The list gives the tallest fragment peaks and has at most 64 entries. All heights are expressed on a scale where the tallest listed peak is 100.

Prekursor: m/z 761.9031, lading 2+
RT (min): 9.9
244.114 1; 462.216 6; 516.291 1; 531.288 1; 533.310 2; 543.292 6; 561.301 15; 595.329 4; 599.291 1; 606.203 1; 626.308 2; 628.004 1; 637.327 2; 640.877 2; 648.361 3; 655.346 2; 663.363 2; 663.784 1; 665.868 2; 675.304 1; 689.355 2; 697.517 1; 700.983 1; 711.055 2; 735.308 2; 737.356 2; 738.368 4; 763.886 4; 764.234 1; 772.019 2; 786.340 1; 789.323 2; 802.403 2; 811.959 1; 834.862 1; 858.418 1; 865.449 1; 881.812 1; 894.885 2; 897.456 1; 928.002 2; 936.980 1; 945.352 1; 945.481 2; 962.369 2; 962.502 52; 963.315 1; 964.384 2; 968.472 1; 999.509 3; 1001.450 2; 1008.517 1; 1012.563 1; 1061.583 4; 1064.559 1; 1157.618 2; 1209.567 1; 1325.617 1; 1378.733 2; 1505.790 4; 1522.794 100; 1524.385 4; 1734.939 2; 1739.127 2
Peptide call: FADKVPKTAENFR (confidence 90%)
PTMs: none
Molecular formula: C69H107N19O20
Precursor mass error: -1.5 ppm
Bonds covered: 4 of 12
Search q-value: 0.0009
Protein: Peptidyl-prolyl cis-trans isomerase A (Ppia, P17742)
Neutral mass: 1521.792 Da
Residues whose order the peaks leave open: F1-K4, T8-R13
Annotated peaks: p = 1522.794; y8 = 962.502; b5 = 561.301; b5-H2O = 543.292; a5 = 533.310; y6 = 737.356; y8-NH3 = 945.481; y9++ = 531.288; y7 = 865.449

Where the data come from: Derived from Mus musculus. The peptides were not produced by a protease digestion step. The measurements were made on timsTOF Pro.